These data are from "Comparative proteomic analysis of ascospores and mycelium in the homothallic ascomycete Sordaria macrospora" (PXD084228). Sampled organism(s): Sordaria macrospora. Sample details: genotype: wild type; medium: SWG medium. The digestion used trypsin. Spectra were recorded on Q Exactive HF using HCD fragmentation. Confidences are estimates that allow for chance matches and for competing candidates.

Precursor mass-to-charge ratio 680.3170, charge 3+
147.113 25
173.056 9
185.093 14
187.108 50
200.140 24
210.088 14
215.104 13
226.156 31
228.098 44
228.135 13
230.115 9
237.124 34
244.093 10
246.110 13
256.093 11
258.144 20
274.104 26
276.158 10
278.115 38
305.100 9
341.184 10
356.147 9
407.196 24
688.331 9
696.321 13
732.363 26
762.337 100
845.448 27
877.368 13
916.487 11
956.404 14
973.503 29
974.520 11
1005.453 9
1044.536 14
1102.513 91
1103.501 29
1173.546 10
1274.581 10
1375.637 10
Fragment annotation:
| m/z | ion |
|---|---|
| 147.113 | y1 |
| 276.158 | y2 |
| 407.196 | y3 |
| 762.337 | y6 |
| 877.368 | y7 |
| 1005.453 | y8 |
| 1102.513 | y9 |
| 1173.546 | y10 |
| 1274.581 | y11 |
| 1375.637 | y12 |
| 688.331 | y12 2+ |
| 173.056 | b2 |
| 274.104 | b3 |
| 258.144 | y2-H2O |
| 256.093 | b3-H2O |
| 246.110 | a3 |
| 200.140 | int(NL-CO) |
| 226.156 | int(PK) |
| 228.135 | int(NL) |
| 278.115 | int(YN) |
| 341.184 | int(PKD) |
| 356.147 | int(PEE) |
| 696.321 | int(PKDPEE) |
Call: DGTYNLTTAPKDPEEMEK
Reliability: near certain, 99%
Error: +4.4 ppm
Bonds covered: 12 of 17
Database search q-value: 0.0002
Protein: Xaa-Pro aminopeptidase (SMACR_04549, A0A8S8ZHE1)
Residues: 474-491
Precursor neutral mass: 2037.929 Da